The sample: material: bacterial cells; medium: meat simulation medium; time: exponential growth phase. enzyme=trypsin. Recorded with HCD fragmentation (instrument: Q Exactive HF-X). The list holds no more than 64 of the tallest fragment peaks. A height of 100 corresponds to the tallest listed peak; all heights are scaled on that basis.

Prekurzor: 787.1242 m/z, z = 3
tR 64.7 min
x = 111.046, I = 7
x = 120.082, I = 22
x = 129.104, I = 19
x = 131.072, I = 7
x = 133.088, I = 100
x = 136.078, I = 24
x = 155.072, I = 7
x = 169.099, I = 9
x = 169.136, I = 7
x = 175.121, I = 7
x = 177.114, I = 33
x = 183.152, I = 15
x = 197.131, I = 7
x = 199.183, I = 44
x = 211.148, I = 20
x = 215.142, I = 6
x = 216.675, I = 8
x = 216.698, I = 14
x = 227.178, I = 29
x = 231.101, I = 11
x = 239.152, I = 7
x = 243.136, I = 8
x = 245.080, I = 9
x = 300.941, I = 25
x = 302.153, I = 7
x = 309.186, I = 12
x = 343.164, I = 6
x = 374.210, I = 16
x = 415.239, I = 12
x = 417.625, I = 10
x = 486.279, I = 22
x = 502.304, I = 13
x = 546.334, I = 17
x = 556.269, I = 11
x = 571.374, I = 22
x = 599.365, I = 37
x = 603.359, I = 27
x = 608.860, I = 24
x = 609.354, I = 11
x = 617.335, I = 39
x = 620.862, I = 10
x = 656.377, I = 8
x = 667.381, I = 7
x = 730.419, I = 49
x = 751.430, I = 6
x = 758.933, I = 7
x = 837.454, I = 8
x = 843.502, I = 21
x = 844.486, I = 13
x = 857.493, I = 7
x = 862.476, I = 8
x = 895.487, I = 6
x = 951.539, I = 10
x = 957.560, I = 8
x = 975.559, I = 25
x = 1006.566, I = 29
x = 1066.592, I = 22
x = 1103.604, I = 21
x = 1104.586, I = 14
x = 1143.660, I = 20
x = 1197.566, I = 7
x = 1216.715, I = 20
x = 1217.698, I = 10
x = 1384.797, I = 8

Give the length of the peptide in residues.
It contains 21 residues.

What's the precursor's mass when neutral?
Take the m/z, subtract 1.00728, multiply what remains by 3, and you get 2358.351 Da.

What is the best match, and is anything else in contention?
  KVSGEFLTLPAPLYILN[+0.9840]DIVR [0.99]

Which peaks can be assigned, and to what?
120.082: immonium F; 136.078: immonium Y; 175.121: y1; 211.148: b2-NH3; 374.210: int. PLY; 502.304: y4; 608.860: y10²⁺; 617.335: y5; 620.862: b12²⁺; 730.419: y6; 758.933: b14²⁺; 843.502: y7; 862.476: b8; 957.560: b9-H2O; 975.559: b9; 1006.566: y8; 1066.592: y19²⁺; 1143.660: b11; 1216.715: y10; 1384.797: y12

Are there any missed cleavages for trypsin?
1, on the C-terminal side of K1.

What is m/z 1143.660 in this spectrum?
The signal at m/z 1143.660 is annotated b11: the first 11 residues (KVSGEFLTLPA), charge 1+.

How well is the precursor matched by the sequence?
Since the calculated m/z is 787.1139, the error works out to +13.1 ppm.

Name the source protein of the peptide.
Sugar-binding domain-containing protein (KII88_05225, A0AB35FZ24, Leuconostoc gelidum), residues 161 to 181.